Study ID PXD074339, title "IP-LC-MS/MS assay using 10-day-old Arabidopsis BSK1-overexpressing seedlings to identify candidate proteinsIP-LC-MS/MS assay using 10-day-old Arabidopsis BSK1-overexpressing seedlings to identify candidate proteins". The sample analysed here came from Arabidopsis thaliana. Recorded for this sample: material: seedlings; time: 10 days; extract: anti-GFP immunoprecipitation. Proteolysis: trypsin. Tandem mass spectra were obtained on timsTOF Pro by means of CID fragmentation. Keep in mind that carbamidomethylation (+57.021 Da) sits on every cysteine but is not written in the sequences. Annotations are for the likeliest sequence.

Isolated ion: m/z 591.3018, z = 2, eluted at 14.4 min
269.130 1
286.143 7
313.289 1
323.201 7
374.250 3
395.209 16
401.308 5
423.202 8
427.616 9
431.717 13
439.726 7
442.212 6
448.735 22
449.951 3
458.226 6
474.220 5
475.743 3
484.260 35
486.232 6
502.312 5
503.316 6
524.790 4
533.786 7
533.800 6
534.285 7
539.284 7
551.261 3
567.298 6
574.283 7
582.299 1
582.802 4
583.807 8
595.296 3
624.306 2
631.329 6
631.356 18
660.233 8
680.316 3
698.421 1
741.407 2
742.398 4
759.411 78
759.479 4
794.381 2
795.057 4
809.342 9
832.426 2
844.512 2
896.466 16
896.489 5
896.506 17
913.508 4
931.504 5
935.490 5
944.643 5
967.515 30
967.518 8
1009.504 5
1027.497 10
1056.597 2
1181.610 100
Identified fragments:
502.312: y4
631.329: y5
759.411: y6
896.466: y7
448.735: y7 2+
967.515: y8
484.260: y8 2+
533.786: y9 2+
286.143: b3
423.202: b4
551.261: b5
680.316: b6
809.342: b7
741.407: y6-H2O
439.726: y7-H2O 2+
475.743: y8-NH3 2+
524.790: y9-H2O 2+
395.209: a4
582.299: precursor-H2O 2+
534.285: y9 2+ 13C
Peptide: DVAHQEEVVR
Estimated probability: 99%
Alternative assignments: n/a
PTMs: none
Formula: C49H80N16O18
Error: +4.6 ppm
Matched intensity: 45%
Bonds covered: 7 of 9
Stretches of unproven order: V8-R10